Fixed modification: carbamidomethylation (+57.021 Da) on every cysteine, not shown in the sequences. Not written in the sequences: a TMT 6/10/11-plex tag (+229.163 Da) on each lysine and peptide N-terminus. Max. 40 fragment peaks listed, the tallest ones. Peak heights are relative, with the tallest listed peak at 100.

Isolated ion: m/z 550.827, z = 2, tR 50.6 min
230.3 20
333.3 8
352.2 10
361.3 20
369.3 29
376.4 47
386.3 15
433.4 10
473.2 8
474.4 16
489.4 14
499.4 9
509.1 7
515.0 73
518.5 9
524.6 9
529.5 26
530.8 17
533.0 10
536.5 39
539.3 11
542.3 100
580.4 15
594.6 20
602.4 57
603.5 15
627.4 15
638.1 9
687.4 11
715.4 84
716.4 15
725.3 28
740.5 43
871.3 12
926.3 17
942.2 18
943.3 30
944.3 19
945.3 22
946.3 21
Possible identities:
  MLQIPNR	99%
PTMs: only the fixed ones
Elemental formula: C45[13C]4H86N13[15N]O12S
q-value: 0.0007
Protein match: Large ribosomal subunit protein bL17m (MRPL17, Q9NRX2)
Location: 107-113
Order not shown by the fragments: P5-R7
Identified fragments:
333.3 a1
361.3 b1
369.3 y3-NH3
386.3 y3
474.4 b2
499.4 y4
542.3 p-H2O++
602.4 b3
603.5 b3 iso1
627.4 y5
715.4 b4
716.4 b4 iso1
740.5 y6

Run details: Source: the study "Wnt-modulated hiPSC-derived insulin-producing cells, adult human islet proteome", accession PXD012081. The material is from Homo sapiens. Recorded for this sample: run type: fraction series; material: hiPSC-derived pancreatic endocrine cells and adult pancreatic islets (mixed in TMT pool); extract: basic pH reversed-phase peptide fraction. The peptides come from proteins digested with trypsin. Spectra were acquired by CID fragmentation; the instrument was Orbitrap Fusion. Fragment masses are of low resolution, good to about 0.5 m/z.